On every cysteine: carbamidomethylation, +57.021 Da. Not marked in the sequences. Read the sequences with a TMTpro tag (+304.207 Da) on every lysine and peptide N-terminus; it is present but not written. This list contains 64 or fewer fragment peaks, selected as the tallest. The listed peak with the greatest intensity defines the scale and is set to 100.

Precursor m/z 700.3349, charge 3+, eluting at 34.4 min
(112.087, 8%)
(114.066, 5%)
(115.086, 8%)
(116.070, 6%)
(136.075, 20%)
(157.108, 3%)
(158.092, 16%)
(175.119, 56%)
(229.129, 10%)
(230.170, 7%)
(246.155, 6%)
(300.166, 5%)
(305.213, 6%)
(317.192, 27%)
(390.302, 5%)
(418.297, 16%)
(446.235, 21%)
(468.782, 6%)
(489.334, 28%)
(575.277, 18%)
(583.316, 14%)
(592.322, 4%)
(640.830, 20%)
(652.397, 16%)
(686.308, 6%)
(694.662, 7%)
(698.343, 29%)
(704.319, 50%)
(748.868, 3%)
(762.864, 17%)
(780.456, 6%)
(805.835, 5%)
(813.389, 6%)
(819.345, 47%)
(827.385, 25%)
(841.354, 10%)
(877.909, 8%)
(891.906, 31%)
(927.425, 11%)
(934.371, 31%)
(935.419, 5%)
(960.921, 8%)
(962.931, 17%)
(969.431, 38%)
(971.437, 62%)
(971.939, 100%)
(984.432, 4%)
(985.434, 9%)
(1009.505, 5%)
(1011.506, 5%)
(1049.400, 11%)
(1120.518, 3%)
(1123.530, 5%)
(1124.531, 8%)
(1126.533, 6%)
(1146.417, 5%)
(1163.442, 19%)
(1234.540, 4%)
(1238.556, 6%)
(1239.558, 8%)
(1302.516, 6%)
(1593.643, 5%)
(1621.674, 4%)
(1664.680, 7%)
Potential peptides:
#1 IAYQRNDDDEEEAAR, 0.99
Modifications: only the fixed ones
Formula: C80[13C]7H136N24[15N]2O34
Precursor error: -2.8 ppm
Share of listed intensity explained: 65%
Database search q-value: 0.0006
Protein match: Caldesmon (CALD1, Q05682)
Taxon: Homo sapiens
Neutral mass: 2097.983 Da
Stretches of unproven order: none
Fragment ions: 175.119: y1, 704.319: y6, 819.345: y7, 891.906: b12^2+, 934.371: y8, 698.343: b9^2+, 489.334: b2, 317.192: y3, 827.385: b11^2+, 446.235: y4, 136.075: Y immonium, 640.830: b8^2+, 1163.442: y10, 575.277: y5, 762.864: b10^2+, 158.092: y1-NH3, 652.397: b3, 418.297: b1, 583.316: b7^2+, 1049.400: y9, 927.425: b13^2+, 229.129: y2-NH3, 841.354: y14^2+, 112.087: R-NH3 immonium, 694.662: parent-NH3^3+, 1664.680: y14-NH3, 468.782: b5^2+, 780.456: b4, 686.308: y6-H2O, 305.213: intact tag, 246.155: y2, 1302.516: y11-NH3, 300.166: y3-NH3, 390.302: a1, 1146.417: y10-NH3, 805.835: y13^2+, 1593.643: y13-NH3, 157.108: y1-H2O

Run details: The sample comes from Homo sapiens. Proteolysis was carried out with trypsin. Acquired on Orbitrap Exploris 480 with HCD.